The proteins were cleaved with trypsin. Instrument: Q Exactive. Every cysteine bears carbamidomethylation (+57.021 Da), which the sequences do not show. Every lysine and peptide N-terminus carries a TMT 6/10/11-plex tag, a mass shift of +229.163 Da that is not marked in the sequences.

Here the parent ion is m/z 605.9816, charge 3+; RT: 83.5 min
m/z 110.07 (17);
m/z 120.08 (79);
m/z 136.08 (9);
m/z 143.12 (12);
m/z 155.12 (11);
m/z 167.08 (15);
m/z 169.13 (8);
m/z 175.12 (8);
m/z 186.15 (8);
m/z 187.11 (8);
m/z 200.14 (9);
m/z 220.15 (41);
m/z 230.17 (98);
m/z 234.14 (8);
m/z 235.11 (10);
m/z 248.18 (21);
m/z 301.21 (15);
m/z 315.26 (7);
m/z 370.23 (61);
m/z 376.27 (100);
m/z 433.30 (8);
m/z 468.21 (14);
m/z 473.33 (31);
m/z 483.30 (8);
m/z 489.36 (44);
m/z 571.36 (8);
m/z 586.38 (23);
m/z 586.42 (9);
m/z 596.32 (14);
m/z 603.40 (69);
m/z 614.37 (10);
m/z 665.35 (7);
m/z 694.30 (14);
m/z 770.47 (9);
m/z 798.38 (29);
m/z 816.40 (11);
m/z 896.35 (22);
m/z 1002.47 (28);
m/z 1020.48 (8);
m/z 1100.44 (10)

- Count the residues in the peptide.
  The peptide is 12 residues long.

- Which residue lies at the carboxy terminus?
  Lysine (K).

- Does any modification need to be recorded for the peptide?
  Yes, this peptide has phosphorylation on S2.

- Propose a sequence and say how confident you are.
  1. AS[Phospho]PESDFGINLK - firm

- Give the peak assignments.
  y1 at 376.27; y2 at 489.36; y3 at 603.40; b1 at 301.21; b2 at 468.21; b4 at 694.30; b6 at 896.35; b8 at 1100.44; y3-NH3 at 586.38; b2-H3PO4 at 370.23; b4-H3PO4 at 596.32; b6-H3PO4 at 798.38; b8-H3PO4 at 1002.47; F immonium at 120.08; whole tag at 230.17

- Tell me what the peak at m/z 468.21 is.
  m/z 468.21 represents b2, namely the first 2 residues (AS), charge 1+.